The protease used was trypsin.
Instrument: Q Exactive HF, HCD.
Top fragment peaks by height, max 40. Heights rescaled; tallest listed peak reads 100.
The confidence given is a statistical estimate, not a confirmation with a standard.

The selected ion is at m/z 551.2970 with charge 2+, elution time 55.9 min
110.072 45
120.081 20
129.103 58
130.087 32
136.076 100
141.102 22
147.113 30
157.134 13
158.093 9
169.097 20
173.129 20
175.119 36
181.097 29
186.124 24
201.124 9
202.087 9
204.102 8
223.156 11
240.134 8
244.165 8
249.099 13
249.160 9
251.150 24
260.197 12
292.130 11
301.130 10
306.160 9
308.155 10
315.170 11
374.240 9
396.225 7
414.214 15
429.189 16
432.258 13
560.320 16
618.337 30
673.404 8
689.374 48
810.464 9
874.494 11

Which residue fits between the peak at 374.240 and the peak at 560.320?
The step is 186.080; tryptophan (W) has residue mass 186.079 and matches it.

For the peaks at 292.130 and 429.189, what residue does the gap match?
The observed gap, 137.059, agrees with the residue mass of histidine (H), 137.059.

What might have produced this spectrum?
YQHLWNIK (very high)

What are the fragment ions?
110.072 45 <immonium H>
120.081 20 <n/a>
129.103 58 <y1-H2O>
130.087 32 <y1-NH3>
136.076 100 <immonium Y>
141.102 22 <n/a>
147.113 30 <y1>
157.134 13 <n/a>
158.093 9 <n/a>
169.097 20 <n/a>
173.129 20 <n/a>
175.119 36 <n/a>
181.097 29 <n/a>
186.124 24 <n/a>
201.124 9 <n/a>
202.087 9 <n/a>
204.102 8 <n/a>
223.156 11 <n/a>
240.134 8 <n/a>
244.165 8 <n/a>
249.099 13 <n/a>
249.160 9 <n/a>
251.150 24 <n/a>
260.197 12 <y2>
292.130 11 <b2>
301.130 10 <n/a>
306.160 9 <n/a>
308.155 10 <n/a>
315.170 11 <n/a>
374.240 9 <y3>
396.225 7 <n/a>
414.214 15 <LWN internal>
429.189 16 <b3>
432.258 13 <n/a>
560.320 16 <y4>
618.337 30 <n/a>
673.404 8 <y5>
689.374 48 <n/a>
810.464 9 <y6>
874.494 11 <n/a>

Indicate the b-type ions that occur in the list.
b2 and b3.

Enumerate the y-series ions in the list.
y1, y2, y3, y4, y5 and y6.

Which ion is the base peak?
That peak, m/z 136.076, is immonium Y: the immonium ion of tyrosine.